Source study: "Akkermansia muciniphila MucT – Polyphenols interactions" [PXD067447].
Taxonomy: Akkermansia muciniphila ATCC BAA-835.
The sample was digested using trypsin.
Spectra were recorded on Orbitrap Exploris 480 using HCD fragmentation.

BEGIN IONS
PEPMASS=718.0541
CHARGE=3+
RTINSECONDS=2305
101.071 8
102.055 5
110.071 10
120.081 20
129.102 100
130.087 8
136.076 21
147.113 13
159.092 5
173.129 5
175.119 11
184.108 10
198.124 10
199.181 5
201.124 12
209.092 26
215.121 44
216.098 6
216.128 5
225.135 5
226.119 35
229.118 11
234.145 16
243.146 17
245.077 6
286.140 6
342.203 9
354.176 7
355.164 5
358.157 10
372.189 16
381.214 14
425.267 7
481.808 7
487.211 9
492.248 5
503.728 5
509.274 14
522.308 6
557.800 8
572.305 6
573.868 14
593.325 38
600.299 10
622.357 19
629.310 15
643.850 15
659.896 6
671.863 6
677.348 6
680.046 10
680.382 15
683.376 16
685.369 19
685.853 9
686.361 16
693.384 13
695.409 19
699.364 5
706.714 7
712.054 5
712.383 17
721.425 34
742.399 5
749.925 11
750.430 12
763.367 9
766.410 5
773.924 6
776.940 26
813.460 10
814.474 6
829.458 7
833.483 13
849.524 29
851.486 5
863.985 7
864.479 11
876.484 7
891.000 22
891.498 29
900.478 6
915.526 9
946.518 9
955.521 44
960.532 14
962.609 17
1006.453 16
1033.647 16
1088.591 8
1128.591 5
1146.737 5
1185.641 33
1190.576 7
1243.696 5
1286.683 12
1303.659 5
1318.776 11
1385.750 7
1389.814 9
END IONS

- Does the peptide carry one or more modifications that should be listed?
  No, none.

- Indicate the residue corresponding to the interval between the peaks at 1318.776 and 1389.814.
  The interval measures 71.038 and matches alanine (A), residue mass 71.037.

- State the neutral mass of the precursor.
  In daltons, 2151.140, from (m/z − 1.00728) × 3.

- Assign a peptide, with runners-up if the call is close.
  * NKEDLYAGDLALKVIQFSK - 90%

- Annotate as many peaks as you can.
  - 101.071: imm(Q)
- 102.055: imm(E)
- 120.081: imm(F)
- 129.102: y(1)-H2O+
- 130.087: y(1)-NH3+
- 136.076: imm(Y)
- 147.113: y(1)+
- 201.124: internal DL-CO
- 225.135: b(2)-H2O+
- 226.119: b(2)-NH3+
- 229.118: internal DL
- 234.145: y(2)+
- 243.146: b(2)+
- 245.077: internal ED
- 286.140: internal GDL
- 354.176: b(3)-H2O+
- 355.164: b(3)-NH3+
- 372.189: b(3)+
- 381.214: y(3)+
- 425.267: y(7)++
- 481.808: y(8)++
- 487.211: b(4)+
- 492.248: y(4)-NH3+
- 503.728: b(9)++
- 509.274: y(4)+
- 572.305: a(5)+
- 573.868: y(10)++
- 600.299: b(5)+
- 622.357: y(5)+
- 659.896: y(12)++
- 680.046: y(18)+++
- 680.382: y(18)+++ isotope
- 695.409: y(13)++
- 712.054: parent-H2O+++
- 712.383: parent-NH3+++
- 721.425: y(6)+
- 763.367: b(6)+
- 776.940: y(14)++
- 813.460: b(15)-H2O++
- 833.483: y(15)++
- 849.524: y(7)+
- 891.000: y(16)++
- 891.498: y(16)++ isotope
- 946.518: y(17)-H2O++
- 955.521: y(17)++
- 962.609: y(8)+
- 1006.453: b(9)+
- 1033.647: y(9)+
- 1146.737: y(10)+
- 1190.576: b(11)+
- 1303.659: b(12)+
- 1318.776: y(12)+
- 1389.814: y(13)+